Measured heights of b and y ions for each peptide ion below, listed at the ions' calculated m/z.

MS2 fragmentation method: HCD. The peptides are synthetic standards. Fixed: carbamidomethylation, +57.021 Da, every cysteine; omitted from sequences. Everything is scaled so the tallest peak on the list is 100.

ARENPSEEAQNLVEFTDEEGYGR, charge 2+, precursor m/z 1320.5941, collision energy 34
```
175.119=22 = y1+
228.146=11 = b2+
232.140=10 = y2+
357.188=9 = b3+
452.225=55 = y4+
471.231=15 = b4+
581.268=28 = y5+
613.773=5 = b11++
710.310=100 = y6+
784.358=19 = b7+
784.371=19 = b14++
825.337=8 = y7+
913.401=25 = b8+
926.385=7 = y8+
984.438=8 = b9+
1073.453=24 = y9+
1112.497=6 = b10+
1202.496=21 = y10+
1226.540=7 = b11+
1301.564=14 = y11+
1339.624=9 = b12+
1414.649=11 = y12+
1438.692=13 = b13+
1528.691=7 = y13+
1567.735=20 = b14+
1656.750=5 = y14+
1714.803=6 = b15+
1727.787=15 = y15+
1856.830=11 = y16+
1930.878=35 = b17+
```

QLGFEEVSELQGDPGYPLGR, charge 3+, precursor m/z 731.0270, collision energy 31
```
175.119=5 = y1+
221.642=6 = y4++
232.140=5 = y2+
242.150=14 = b2+
299.171=4 = b3+
303.174=2 = y5++
345.224=3 = y3+
380.211=24 = y7++
437.725=1 = y8++
442.277=47 = y4+
446.240=3 = b4+
530.265=2 = y10++
575.282=3 = b5+
586.807=1 = y11++
605.341=5 = y5+
662.362=11 = y6+
704.325=10 = b6+
759.415=100 = y7+
803.393=8 = b7+
873.421=3 = y16++
874.442=5 = y8+
890.425=3 = b8+
931.463=16 = y9+
975.466=1 = y18++
1019.468=9 = b9+
1059.522=10 = y10+
1132.552=1 = b10+
1172.606=2 = y11+
1260.611=1 = b11+
1301.648=1 = y12+
1317.632=1 = b12+
1432.659=1 = b13+
1586.733=1 = b15+
```

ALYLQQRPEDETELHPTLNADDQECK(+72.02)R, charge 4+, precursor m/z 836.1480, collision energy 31
```
175.119=40 = y1+
185.128=100 = b2+
348.192=53 = b3+
375.235=11 = y2+
437.251=4 = b7++
461.276=5 = b4+
589.334=5 = b5+
590.281=1 = y14+++
633.295=2 = y15+++
660.796=4 = y10++
711.320=17 = y11++
717.393=5 = b6+
748.334=1 = y18+++
759.846=7 = y12++
873.494=1 = b7+
893.428=2 = b23+++
912.450=1 = b15++
949.439=2 = y15++
970.547=1 = b8+
998.800=9 = y24+++
1064.484=3 = y17++
1099.589=38 = b9+
1121.998=1 = y18++
1125.063=2 = b19++
1160.582=6 = b20++
1275.609=12 = b22++
1313.096=2 = y21++
1320.585=1 = y10+
1339.638=8 = b23++
1343.659=2 = b11+
1421.633=2 = y11+
1484.175=1 = b25++
1497.697=1 = y24++
1823.892=3 = b15+
```

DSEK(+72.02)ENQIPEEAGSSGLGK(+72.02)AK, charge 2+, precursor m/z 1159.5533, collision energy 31
```
147.113=4 = y1+
203.066=1 = b2+
218.150=5 = y2+
332.109=1 = b3+
418.266=1 = y3+
475.287=10 = y4+
532.225=13 = b4+
645.393=6 = y6+
661.268=6 = b5+
732.425=1 = y7+
775.310=3 = b6+
819.457=1 = y8+
876.479=15 = y9+
903.369=19 = b7+
922.413=1 = b17++
947.516=8 = y10+
1016.453=19 = b8+
1076.558=5 = y11+
1205.601=1 = y12+
1302.654=100 = y13+
1415.738=9 = y14+
```

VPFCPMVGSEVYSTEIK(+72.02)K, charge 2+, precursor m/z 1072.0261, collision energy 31
```
147.113=76 = y1+
197.128=76 = b2+
344.197=38 = b3+
347.229=100 = y2+
460.313=26 = y3+
584.808=3 = y9++
589.356=14 = y4+
601.280=8 = b5+
690.403=21 = y5+
777.435=27 = y6+
820.416=52 = y14++
831.389=21 = b7+
888.411=40 = b8+
940.499=28 = y7+
973.966=5 = y16++
998.973=4 = b17++
1039.567=24 = y8+
1104.485=4 = b10+
1255.642=20 = y10+
1312.663=85 = y11+
1411.731=13 = y12+
1453.649=6 = b13+
1542.772=13 = y13+
1554.697=5 = b14+
1639.825=69 = y14+
```

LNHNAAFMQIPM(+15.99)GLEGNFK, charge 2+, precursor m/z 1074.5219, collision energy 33
```
147.113=49 = y1+
365.193=62 = b3+
465.246=100 = y4+
479.236=56 = b4+
550.273=58 = b5+
594.288=35 = y5+
621.310=47 = b6+
707.372=45 = y6+
764.394=34 = y7+
768.379=35 = b7+
899.419=40 = b8+
1008.482=100 = y9+
1027.478=67 = b9+
```

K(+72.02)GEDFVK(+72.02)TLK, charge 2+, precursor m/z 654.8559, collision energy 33
```
147.113=20 = y1+
258.145=40 = b2+
260.197=16 = y2+
361.245=38 = y3+
387.187=42 = b3+
474.737=2 = b7++
502.214=19 = b4+
525.261=1 = b8++
561.361=50 = y4+
649.283=8 = b5+
660.429=29 = y5+
748.351=11 = b6+
807.497=33 = y6+
922.524=47 = y7+
948.467=3 = b7+
1049.515=1 = b8+
1051.567=43 = y8+
1108.589=100 = y9+
1162.599=1 = b9+
```

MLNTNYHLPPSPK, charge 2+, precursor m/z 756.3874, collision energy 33
```
147.113=11 = y1+
244.166=24 = y2+
245.132=13 = b2+
331.198=7 = y3+
359.175=4 = b3+
428.250=7 = y4+
525.303=100 = y5+
577.304=4 = y10++
634.325=7 = y11++
638.387=13 = y6+
737.329=4 = b6+
775.446=10 = y7+
874.388=15 = b7+
938.509=7 = y8+
987.472=20 = b8+
1052.552=7 = y9+
1153.600=6 = y10+
1267.643=13 = y11+
1268.609=7 = b11+
```